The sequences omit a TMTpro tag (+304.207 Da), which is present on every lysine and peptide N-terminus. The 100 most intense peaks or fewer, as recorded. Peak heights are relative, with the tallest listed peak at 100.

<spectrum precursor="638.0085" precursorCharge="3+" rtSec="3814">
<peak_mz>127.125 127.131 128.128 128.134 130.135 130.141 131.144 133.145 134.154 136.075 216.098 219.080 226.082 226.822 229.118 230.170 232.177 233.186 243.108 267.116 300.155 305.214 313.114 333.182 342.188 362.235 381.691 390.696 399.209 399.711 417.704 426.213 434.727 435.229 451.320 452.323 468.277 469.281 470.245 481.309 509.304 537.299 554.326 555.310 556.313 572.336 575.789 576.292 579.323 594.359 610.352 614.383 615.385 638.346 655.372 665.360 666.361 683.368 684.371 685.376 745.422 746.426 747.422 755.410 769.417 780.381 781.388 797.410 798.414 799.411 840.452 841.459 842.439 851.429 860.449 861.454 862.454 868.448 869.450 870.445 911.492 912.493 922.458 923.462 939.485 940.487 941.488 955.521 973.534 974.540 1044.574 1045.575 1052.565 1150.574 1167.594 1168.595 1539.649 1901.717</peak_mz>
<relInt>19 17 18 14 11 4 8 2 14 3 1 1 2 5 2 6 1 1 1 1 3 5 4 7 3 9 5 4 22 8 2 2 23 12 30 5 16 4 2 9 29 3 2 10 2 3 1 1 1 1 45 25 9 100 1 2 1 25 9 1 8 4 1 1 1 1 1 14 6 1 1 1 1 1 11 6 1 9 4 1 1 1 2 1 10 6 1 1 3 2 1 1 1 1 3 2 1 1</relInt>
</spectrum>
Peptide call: YSQNAALDMYK
Est. probability: 0.99
Competing matches: n/a
PTMs: only the fixed ones; Precursor error: -1.1 ppm; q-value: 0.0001; Stretches of unproven order: none
Peak labels: [(127.125, "tag reporter"), (127.131, "tag reporter"), (128.128, "tag reporter"), (128.134, "tag reporter"), (130.135, "tag reporter"), (130.141, "tag reporter"), (131.144, "tag reporter"), (133.145, "tag reporter"), (134.154, "tag reporter"), (136.075, "imm Y"), (216.098, "internal-SQ"), (229.118, "internal-LD"), (243.108, "internal-QN"), (300.155, "internal-ALD"), (305.214, "whole tag"), (451.320, "y1"), (452.323, "y1 13C"), (468.277, "b1"), (469.281, "b1 13C"), (537.299, "b2-H2O"), (555.310, "b2"), (556.313, "b2 13C"), (614.383, "y2"), (615.385, "y2 13C"), (655.372, "a3"), (665.360, "b3-H2O"), (666.361, "b3-H2O 13C"), (683.368, "b3"), (684.371, "b3 13C"), (685.376, "b3 13C2"), (745.422, "y3"), (746.426, "y3 13C"), (769.417, "a4"), (780.381, "b4-NH3"), (781.388, "b4-NH3 13C"), (797.410, "b4"), (798.414, "b4 13C"), (799.411, "b4 13C2"), (840.452, "a5"), (841.459, "a5 13C"), (842.439, "y4-H2O"), (851.429, "b5-NH3"), (860.449, "y4"), (861.454, "y4 13C"), (862.454, "y4 13C2"), (868.448, "b5"), (869.450, "b5 13C"), (870.445, "b5 13C2"), (911.492, "a6"), (912.493, "a6 13C"), (922.458, "b6-NH3"), (923.462, "b6-NH3 13C"), (939.485, "b6"), (940.487, "b6 13C"), (941.488, "b6 13C2"), (955.521, "y5-H2O"), (973.534, "y5"), (974.540, "y5 13C"), (1044.574, "y6"), (1045.575, "y6 13C"), (1052.565, "b7"), (1150.574, "b8-NH3"), (1167.594, "b8"), (1168.595, "b8 13C")]

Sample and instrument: Digestion: trypsin. The spectra were recorded on Orbitrap Fusion Lumos.